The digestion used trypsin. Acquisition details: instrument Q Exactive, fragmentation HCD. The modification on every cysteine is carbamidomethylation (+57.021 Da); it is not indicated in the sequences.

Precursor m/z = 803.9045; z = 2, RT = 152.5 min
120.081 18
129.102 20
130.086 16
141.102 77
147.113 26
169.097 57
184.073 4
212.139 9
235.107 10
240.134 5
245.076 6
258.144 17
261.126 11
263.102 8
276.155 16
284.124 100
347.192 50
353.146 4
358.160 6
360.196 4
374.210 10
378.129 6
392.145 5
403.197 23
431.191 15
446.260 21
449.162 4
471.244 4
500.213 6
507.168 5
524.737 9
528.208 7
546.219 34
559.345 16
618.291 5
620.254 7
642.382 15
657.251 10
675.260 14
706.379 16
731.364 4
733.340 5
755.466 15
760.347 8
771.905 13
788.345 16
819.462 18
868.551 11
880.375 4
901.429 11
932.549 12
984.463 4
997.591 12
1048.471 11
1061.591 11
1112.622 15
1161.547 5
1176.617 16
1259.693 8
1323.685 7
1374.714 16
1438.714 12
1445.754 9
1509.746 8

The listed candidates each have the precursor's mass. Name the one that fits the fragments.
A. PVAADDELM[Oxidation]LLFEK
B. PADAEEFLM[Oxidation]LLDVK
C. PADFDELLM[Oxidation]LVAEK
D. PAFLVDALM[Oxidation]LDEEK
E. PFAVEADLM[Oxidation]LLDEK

PADFDELLM[Oxidation]LVAEK, labeled C. b and y ion matches: 3 for A, 6 for B, 22 for C, 5 for D and 3 for E.

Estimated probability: 99%
Assignments: 120.081 = imm F, 129.102 = y1-18, 130.086 = y1-17, 141.102 = a2, 147.113 = y1, 169.097 = b2, 235.107 = int. DF-28, 245.076 = int. DE, 258.144 = y2-18, 261.126 = int. LM[Oxidation], 263.102 = int. DF, 276.155 = y2, 284.124 = b3, 347.192 = y3, 358.160 = int. DEL, 360.196 = int. M[Oxidation]LV, 374.210 = int. LLM[Oxidation], 378.129 = int. DFD, 392.145 = int. FDE, 403.197 = a4, 431.191 = b4, 446.260 = y4, 471.244 = int. DELL, 507.168 = int. DFDE, 528.208 = b5-18, 546.219 = b5, 559.345 = y5, 642.382 = y6-64, 657.251 = b6-18, 675.260 = b6, 706.379 = y6, 755.466 = y7-64, 760.347 = a7, 771.905 = precursor-64(2+), 788.345 = b7, 819.462 = y7, 868.551 = y8-64, 901.429 = b8, 932.549 = y8, 984.463 = b9-64, 997.591 = y9-64, 1048.471 = b9, 1061.591 = y9, 1112.622 = y10-64, 1161.547 = b10, 1176.617 = y10, 1259.693 = y11-64, 1323.685 = y11, 1374.714 = y12-64, 1438.714 = y12, 1445.754 = y13-64, 1509.746 = y13